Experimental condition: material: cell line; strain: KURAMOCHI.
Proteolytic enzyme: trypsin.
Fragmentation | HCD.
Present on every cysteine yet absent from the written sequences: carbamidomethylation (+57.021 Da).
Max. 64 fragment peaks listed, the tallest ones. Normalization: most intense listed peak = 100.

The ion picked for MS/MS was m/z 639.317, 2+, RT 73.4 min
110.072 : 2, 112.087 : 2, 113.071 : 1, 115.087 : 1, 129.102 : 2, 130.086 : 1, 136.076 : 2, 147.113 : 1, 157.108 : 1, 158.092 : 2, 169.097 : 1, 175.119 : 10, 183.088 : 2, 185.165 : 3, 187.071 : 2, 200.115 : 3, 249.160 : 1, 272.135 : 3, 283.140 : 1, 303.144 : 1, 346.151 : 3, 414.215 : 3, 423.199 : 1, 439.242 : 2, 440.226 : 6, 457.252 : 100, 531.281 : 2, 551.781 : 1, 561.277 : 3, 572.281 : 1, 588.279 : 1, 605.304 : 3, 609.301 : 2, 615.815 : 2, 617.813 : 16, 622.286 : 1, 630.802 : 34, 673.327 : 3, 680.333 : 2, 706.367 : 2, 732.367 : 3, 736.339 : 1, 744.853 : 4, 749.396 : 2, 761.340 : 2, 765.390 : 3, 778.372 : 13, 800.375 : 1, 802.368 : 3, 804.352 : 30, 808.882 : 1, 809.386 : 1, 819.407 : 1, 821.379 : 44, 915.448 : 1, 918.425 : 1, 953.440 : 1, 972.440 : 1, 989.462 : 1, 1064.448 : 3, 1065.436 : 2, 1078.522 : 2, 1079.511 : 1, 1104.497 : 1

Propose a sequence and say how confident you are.
[Carbamyl]-RYIETDPANR
Certainty: 99%

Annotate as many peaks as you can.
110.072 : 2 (n/a), 112.087 : 2 (imm. R-NH3), 113.071 : 1 (n/a), 115.087 : 1 (n/a), 129.102 : 2 (n/a), 130.086 : 1 (n/a), 136.076 : 2 (imm. Y), 147.113 : 1 (n/a), 157.108 : 1 (y1-H2O), 158.092 : 2 (y1-NH3), 169.097 : 1 (internal PA), 175.119 : 10 (y1), 183.088 : 2 (n/a), 185.165 : 3 (n/a), 187.071 : 2 (n/a), 200.115 : 3 (b1), 249.160 : 1 (n/a), 272.135 : 3 (y2-NH3), 283.140 : 1 (internal PAN), 303.144 : 1 (n/a), 346.151 : 3 (b2-NH3), 414.215 : 3 (n/a), 423.199 : 1 (n/a), 439.242 : 2 (y4-H2O), 440.226 : 6 (y4-NH3), 457.252 : 100 (y4), 531.281 : 2 (n/a), 551.781 : 1 (n/a), 561.277 : 3 (n/a), 572.281 : 1 (y5), 588.279 : 1 (b4-NH3), 605.304 : 3 (b4), 609.301 : 2 (n/a), 615.815 : 2 (n/a), 617.813 : 16 (n/a), 622.286 : 1 (n/a), 630.802 : 34 (p-NH3²⁺), 673.327 : 3 (y6), 680.333 : 2 (n/a), 706.367 : 2 (n/a), 732.367 : 3 (n/a), 736.339 : 1 (n/a), 744.853 : 4 (n/a), 749.396 : 2 (n/a), 761.340 : 2 (n/a), 765.390 : 3 (n/a), 778.372 : 13 (n/a), 800.375 : 1 (n/a), 802.368 : 3 (y7), 804.352 : 30 (b6-NH3), 808.882 : 1 (n/a), 809.386 : 1 (n/a), 819.407 : 1 (n/a), 821.379 : 44 (b6), 915.448 : 1 (y8), 918.425 : 1 (b7), 953.440 : 1 (n/a), 972.440 : 1 (b8-NH3), 989.462 : 1 (b8), 1064.448 : 3 (n/a), 1065.436 : 2 (n/a), 1078.522 : 2 (y9), 1079.511 : 1 (n/a), 1104.497 : 1 (n/a)

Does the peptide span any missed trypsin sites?
1: after R1.

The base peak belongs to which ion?
The signal at m/z 457.252 corresponds to y4, namely the last 4 residues (PANR), charge 1+.

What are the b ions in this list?
b1, b4, b6, b7 and b8.